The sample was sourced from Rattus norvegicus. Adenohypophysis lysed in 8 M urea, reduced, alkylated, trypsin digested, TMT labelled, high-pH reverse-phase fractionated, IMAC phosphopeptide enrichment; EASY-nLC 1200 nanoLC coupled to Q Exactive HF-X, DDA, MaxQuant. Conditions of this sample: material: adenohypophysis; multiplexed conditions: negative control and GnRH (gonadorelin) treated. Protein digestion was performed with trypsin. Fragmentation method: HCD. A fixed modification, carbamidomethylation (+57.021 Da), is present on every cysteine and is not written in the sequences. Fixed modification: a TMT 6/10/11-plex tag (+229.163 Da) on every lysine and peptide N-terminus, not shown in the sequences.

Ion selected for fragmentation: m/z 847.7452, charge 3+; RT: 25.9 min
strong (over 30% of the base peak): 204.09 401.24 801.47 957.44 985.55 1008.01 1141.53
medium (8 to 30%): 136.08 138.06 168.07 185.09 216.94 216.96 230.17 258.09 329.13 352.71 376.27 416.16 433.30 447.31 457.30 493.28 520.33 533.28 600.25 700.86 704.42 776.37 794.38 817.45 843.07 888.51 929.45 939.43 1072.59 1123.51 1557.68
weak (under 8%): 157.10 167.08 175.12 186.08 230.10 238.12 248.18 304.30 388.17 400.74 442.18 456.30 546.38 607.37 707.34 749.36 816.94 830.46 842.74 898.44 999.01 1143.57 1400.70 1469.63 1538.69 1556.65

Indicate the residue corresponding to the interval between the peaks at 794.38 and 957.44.
The gap amounts to 163.06; the matching residue is tyrosine (Y) at residue mass 163.06.

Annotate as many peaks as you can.
136.08 [imm(Y)] | 157.10 [int(PS-CO)] | 167.08 [int(PS-H2O)] | 185.09 [int(PS)] | 230.10 [int(PC-CO)] | 230.17 [whole tag] | 258.09 [int(PC)] | 329.13 [int(PCA)] | 352.71 [y5 2+] | 376.27 [y1] | 401.24 [y6 2+] | 416.16 [int(SPCA)] | 433.30 [y2] | 442.18 [int(PSPC)] | 493.28 [y8 2+] | 520.33 [y3] | 533.28 [b3] | 600.25 [int(PSPCAS)] | 607.37 [y4] | 700.86 [y12 2+] | 704.42 [y5] | 707.34 [b5] | 776.37 [b6-H2O] | 794.38 [b6] | 801.47 [y6] | 888.51 [y7] | 939.43 [b7-H2O] | 957.44 [b7] | 985.55 [y8] | 1072.59 [y9] | 1123.51 [b9-H2O] | 1141.53 [b9] | 1400.70 [y12] | 1469.63 [b12] | 1538.69 [b13-H2O] | 1556.65 [b13]

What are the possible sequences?
STDSSSYPSPCASPSPPSSGK - almost certain, 99%

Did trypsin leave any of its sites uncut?
None.

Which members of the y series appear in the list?
y1, y2, y3, y4, y5, y6, y7, y8, y9 and y12.

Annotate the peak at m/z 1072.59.
At m/z 1072.59 the ion is y9, which denotes the last 9 residues (SPSPPSSGK), charge 1+.

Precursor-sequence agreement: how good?
With a calculated m/z of 847.7442, the error comes to +1.2 ppm.